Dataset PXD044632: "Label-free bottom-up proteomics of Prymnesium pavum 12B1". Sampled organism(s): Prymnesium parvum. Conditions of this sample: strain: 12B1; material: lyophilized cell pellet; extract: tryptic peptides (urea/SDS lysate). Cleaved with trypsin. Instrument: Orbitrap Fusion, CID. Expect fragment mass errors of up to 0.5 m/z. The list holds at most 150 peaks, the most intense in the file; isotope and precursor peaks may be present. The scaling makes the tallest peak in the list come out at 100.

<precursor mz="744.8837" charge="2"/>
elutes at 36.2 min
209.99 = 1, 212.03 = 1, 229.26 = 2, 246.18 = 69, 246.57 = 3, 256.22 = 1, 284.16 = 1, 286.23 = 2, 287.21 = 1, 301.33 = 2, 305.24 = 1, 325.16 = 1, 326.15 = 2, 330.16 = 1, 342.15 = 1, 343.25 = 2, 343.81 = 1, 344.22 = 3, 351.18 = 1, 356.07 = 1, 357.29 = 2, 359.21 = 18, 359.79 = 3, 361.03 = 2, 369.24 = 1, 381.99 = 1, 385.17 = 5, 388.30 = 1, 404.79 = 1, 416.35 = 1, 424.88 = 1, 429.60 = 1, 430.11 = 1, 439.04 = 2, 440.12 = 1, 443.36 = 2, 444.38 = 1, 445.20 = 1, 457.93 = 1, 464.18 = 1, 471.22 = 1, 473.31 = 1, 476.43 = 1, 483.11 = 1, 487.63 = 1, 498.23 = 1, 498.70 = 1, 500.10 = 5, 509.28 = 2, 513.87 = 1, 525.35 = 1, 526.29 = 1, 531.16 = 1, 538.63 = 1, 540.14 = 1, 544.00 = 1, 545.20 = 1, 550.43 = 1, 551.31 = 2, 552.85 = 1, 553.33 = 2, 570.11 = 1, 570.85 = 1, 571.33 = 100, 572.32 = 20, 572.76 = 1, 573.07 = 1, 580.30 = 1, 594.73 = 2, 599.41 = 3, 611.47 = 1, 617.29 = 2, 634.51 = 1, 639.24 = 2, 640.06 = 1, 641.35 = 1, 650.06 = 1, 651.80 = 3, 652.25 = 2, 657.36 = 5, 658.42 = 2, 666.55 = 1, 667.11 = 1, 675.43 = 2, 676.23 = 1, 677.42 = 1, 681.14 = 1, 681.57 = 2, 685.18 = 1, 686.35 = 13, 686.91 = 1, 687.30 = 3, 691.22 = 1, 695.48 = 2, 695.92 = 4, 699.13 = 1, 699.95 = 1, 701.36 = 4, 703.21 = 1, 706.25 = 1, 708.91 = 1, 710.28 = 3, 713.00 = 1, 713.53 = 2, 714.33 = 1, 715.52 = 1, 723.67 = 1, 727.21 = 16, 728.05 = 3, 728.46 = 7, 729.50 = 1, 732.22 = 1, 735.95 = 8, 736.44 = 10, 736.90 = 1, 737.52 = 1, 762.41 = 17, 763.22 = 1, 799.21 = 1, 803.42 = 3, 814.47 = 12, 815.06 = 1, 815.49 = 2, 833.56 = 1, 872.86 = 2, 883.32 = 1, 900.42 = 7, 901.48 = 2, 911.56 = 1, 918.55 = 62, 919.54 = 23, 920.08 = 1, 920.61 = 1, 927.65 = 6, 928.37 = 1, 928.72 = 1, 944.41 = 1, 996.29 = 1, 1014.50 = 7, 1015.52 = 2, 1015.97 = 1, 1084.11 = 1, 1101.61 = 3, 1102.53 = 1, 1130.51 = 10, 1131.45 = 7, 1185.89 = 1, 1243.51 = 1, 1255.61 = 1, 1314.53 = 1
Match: VSNSSSLKDPDLAR (confidence 0.99)
Cleavages seen: 10 of 13
Protein: HMG box domain-containing protein (AB1Y20_008052, A0AB34ITA5)
Protein's organism: Prymnesium parvum
Matched peaks: y2 +AR (246.18); y3 +L (359.21); y5 +PD (571.33); y6 +D (686.35); y7 +K (814.47); y8 +L (927.65); y9 +S (1014.50); y10 +S (1101.61); y10 2+ (551.31); y12 2+ +NS (651.80); b7 (675.43); b8 +K (803.42); b9 +D (918.55); b10 +P (1015.52); b11 +D (1130.51); y5-H2O (553.33); b7-H2O (657.36); b9-H2O (900.42); p-H2O 2+ (735.95); y5 13C (572.32); b7-H2O 13C (658.42); b9-H2O 13C (901.48); b9 13C (919.54); y10 13C (1102.53); b11 13C (1131.45)